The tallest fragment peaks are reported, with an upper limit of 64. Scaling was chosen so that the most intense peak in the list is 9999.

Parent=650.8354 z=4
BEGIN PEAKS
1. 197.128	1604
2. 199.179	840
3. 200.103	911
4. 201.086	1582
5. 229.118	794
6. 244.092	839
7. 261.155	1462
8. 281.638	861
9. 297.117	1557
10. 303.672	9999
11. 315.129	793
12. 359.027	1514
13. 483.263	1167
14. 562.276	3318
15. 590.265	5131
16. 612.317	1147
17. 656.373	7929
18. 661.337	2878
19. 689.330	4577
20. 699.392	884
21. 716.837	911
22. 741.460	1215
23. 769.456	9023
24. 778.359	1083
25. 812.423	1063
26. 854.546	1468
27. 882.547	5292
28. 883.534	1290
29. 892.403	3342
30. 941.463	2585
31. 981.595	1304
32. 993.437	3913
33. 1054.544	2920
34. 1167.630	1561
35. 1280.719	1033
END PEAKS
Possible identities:
1. DRNGFVM[Oxidation]GEGAAVLILESLEHAQK [fairly confident]
Elemental formula: C112H182N32O37S
Calculated mass: 2599.3064 Da
Mass error: +2.3 ppm
Matched intensity: 30%
Bond coverage: 9 of 23
Source protein: 3-oxoacyl-[acyl-carrier-protein] synthase 2 (fabF, A0AAX1K2D4)
Organism: Streptococcus mutans
Order not fixed by the main ion series: D1-F5, M7-V13, S18-L19, H21-K24
Annotated peaks: 483.26 is y4; 612.32 is y5; 812.42 is y7; 941.46 is y8; 1054.54 is y9; 1167.63 is y10; 1280.72 is y11; 590.27 is b5; 689.33 is b6; 661.34 is a6; 200.10 is int(GAA); 244.09 is int(GEG); 315.13 is int(GEGA)

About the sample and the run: The sample analysed here came from Streptococcus mutans serotype C. Recorded for this sample: material: cytoplasmic membrane; medium: Terleckyj defined medium; genotype: wild type. Enzyme used for proteolysis: trypsin. The mass spectrometer used for acquisition was Q Exactive HF.